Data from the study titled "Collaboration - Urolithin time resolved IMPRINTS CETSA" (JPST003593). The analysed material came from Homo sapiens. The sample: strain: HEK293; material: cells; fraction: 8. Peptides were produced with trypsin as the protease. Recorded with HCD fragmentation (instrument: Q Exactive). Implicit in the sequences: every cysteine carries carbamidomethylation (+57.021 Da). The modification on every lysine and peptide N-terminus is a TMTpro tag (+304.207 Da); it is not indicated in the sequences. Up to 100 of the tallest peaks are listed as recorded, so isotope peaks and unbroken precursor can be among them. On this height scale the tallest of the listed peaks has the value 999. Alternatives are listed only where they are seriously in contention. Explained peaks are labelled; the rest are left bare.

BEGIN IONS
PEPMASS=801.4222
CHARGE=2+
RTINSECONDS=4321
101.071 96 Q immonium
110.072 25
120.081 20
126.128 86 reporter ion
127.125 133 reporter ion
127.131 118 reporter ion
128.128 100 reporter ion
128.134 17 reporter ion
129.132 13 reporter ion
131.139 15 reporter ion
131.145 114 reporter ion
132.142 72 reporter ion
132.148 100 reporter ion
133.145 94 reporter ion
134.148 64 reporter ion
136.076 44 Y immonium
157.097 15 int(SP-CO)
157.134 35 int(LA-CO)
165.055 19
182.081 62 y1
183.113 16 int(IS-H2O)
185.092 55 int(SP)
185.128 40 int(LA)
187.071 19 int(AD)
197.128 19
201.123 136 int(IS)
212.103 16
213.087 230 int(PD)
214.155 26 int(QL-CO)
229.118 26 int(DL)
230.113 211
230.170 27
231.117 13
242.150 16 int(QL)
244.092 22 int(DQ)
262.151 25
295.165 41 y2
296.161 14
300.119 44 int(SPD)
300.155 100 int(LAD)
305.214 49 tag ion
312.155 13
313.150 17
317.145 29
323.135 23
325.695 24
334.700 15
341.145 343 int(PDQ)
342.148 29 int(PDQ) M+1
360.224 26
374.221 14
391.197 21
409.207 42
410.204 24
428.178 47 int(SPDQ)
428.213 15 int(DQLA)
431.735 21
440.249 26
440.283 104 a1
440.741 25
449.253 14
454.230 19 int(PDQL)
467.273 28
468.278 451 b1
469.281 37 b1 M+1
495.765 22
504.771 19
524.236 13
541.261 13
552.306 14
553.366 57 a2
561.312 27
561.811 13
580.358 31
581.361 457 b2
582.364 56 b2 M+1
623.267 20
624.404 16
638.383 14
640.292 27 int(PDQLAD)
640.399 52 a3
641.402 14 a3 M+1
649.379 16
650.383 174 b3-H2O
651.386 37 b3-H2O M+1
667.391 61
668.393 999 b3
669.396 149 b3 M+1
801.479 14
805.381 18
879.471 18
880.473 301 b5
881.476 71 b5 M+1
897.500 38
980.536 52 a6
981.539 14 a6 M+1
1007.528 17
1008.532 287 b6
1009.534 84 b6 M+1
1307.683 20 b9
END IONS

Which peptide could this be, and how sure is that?
1) YISPDQLADLY: 99%

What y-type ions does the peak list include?
y1 and y2.

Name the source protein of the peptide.
Alpha-enolase (ENO1, P06733), residues 270 to 280.

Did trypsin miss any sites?
No missed sites.

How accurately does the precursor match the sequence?
The error is -0.7 ppm relative to the theoretical m/z of 801.4227.